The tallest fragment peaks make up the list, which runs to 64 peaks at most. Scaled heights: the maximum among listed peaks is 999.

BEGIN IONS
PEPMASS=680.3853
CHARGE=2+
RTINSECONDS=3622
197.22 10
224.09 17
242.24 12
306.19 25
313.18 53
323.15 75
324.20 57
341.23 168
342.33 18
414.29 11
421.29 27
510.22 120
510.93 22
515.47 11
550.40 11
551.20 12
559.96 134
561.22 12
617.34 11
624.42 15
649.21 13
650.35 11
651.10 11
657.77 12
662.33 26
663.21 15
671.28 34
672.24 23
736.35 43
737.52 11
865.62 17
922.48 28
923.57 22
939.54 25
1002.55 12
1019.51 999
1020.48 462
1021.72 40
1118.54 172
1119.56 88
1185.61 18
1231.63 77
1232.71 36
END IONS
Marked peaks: y6 736.35; y9 +PGE 1019.51; y9^2 510.22; y10 +V 1118.54; y10^2 559.96; y11 +I 1231.63; b3 +KIV 341.23; b9 939.54; b11 +FV 1185.61; b3-18 323.15; a3 313.18; precursor-18^2 671.28; y6 13C 737.52; y9 13C 1020.48; y10 13C 1119.56; y11 13C 1232.71
Candidates, best first:
1. KIVPGESVEFVR 99%
Modifications: none | Molecular formula: C62H102N16O18 | Theoretical neutral mass: 1358.7558 Da | Precursor mass error: +0.2 ppm | Explained intensity: 83% | Protein match: Peptide/nickel transport system substrate-binding protein (HNR31_003217, A0A7W0C114) | Location: 250-261 | Protein's organism: Thermaerobacillus caldiproteolyticus | Measured neutral mass: 1358.756 Da | Residues whose order the peaks leave open: P4-E6, S7-E9, F10-V11

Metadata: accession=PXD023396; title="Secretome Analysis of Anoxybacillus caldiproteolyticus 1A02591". The specimen is from Thermaerobacillus caldiproteolyticus. Sample details: strain: 1A02591; material: culture supernatant (secretome); medium: casein medium (0.3% casein, 0.2% yeast extract, artificial seawater, pH 7.5); time: 12 h growth at 55°C; extract: TCA/acetone precipitated proteins, trypsin digest; genome: JAEILW000000000. Enzyme: trypsin. Acquisition details: instrument LTQ Orbitrap Elite, fragmentation CID. Fragment m/z values are accurate only to about 0.5.